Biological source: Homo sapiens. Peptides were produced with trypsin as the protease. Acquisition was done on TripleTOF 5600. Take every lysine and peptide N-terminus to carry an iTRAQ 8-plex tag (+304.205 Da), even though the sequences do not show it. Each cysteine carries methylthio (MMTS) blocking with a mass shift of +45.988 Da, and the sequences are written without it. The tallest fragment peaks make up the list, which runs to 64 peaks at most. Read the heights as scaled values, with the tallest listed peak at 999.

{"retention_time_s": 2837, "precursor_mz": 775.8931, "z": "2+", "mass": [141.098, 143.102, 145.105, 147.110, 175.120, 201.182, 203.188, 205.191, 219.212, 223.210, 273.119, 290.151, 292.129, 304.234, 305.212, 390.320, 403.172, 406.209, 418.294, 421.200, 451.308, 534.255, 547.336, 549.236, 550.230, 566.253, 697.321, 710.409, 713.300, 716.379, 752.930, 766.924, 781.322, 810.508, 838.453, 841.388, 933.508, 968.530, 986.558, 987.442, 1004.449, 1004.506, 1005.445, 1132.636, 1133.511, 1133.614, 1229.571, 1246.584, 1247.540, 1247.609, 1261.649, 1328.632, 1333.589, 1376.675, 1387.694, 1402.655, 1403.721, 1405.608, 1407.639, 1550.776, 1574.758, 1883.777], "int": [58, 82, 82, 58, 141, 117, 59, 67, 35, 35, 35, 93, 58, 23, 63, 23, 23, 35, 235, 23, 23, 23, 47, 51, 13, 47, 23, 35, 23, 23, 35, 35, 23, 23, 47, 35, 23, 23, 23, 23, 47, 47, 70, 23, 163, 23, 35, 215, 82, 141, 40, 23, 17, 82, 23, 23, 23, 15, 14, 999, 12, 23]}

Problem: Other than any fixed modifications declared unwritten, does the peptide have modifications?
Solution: Nope.

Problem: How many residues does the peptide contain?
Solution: 9 amino acid residues.

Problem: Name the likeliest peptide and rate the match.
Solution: IEYQFFEDR (near certain)

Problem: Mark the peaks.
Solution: 175.120 is y1; 273.119 is y2-NH3; 290.151 is y2; 305.212 is cleaved tag; 418.294 is b1; 421.200 is y6++; 547.336 is b2; 549.236 is y4-NH3; 566.253 is y4; 710.409 is b3; 838.453 is b4; 841.388 is y6; 1004.449 is y7; 1133.511 is y8; 1261.649 is b7; 1376.675 is b8; 1550.776 is precursor

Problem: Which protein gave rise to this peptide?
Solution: UDP-glucose:glycoprotein glucosyltransferase 1 (UGGT1, Q9NYU2), residues 964 to 972.